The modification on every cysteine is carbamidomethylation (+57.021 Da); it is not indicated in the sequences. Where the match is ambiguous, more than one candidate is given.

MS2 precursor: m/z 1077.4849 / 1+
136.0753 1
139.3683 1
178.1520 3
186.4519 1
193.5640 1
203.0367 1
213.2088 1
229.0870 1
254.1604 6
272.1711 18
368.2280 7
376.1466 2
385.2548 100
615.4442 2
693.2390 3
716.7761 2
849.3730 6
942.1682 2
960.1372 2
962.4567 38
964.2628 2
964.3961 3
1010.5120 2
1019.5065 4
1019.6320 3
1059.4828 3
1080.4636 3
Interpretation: DPYSDDPRL
Confidence: 85%
Calculated mass: 1076.4775 Da; Precursor mass error: +0.2 ppm; Bond coverage: 3 of 8; Residues the ladder does not order: P2-Y3, S4-D6, P7-L9
Assignments:
385.2548: y3
962.4567: y8
376.1466: b3
693.2390: b6
1059.4828: parent-H2O
254.1604: internal PR
136.0753: imm Y

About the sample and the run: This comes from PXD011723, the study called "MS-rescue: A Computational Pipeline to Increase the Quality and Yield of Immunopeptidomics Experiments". The origin of the sample is Homo sapiens. Conditions of this sample: strain: Jurkat; material: cells; health: T-cell acute lymphoblastic leukemia; treatment: lysis with sodium deoxycholate; dose: 0.25% (w/v); extract: HLA class I immunoprecipitation (W6/32); fraction: pooled even fractions. The peptides under study were measured in the absence of a protease digestion step. Tandem mass spectra were obtained on Orbitrap Fusion Lumos.